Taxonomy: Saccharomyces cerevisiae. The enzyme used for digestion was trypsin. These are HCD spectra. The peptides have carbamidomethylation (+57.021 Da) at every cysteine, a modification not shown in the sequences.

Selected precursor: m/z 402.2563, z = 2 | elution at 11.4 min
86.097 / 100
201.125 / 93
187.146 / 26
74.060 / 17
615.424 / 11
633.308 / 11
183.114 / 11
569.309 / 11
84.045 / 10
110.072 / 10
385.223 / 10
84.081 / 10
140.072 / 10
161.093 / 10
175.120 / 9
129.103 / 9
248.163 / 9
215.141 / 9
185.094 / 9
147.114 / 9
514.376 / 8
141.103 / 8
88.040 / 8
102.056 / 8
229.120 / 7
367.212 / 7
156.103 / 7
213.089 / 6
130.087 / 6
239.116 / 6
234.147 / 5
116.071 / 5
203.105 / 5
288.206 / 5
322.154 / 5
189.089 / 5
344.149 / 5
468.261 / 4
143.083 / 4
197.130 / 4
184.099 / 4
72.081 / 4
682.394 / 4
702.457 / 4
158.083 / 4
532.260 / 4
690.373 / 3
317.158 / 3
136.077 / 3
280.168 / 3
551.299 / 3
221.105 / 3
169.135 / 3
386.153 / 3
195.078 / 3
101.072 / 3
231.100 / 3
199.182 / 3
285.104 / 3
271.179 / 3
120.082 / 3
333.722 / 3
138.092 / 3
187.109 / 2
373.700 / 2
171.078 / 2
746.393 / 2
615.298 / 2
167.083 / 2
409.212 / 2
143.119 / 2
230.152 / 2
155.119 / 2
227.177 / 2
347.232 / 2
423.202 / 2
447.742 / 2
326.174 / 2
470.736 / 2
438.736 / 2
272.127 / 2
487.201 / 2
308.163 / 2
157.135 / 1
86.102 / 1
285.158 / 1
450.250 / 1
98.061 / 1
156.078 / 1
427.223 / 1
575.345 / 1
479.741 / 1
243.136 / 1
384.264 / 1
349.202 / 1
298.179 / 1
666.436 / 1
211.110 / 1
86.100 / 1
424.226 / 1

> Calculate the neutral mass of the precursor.
802.498 Da; that is (m/z − 1.00728) times 2.

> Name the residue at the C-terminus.
Arginine, R.

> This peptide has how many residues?
Residues: 7.

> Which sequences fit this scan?
TSTIILR [98%]

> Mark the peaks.
* 74.060 = a1
* 86.097 = L/I immonium
* 161.093 = a2
* 171.078 = b2-18
* 175.120 = y1
* 189.089 = b2
* 271.179 = y2-17
* 272.127 = b3-18
* 288.206 = y2
* 384.264 = y3-17
* 514.376 = y4
* 615.424 = y5
* 702.457 = y6

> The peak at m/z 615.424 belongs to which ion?
mz=615.424; ion=y5; description=the last 5 residues (TIILR), charge 1+

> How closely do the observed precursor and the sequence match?
Computed m/z 402.2529, giving +8.4 ppm error.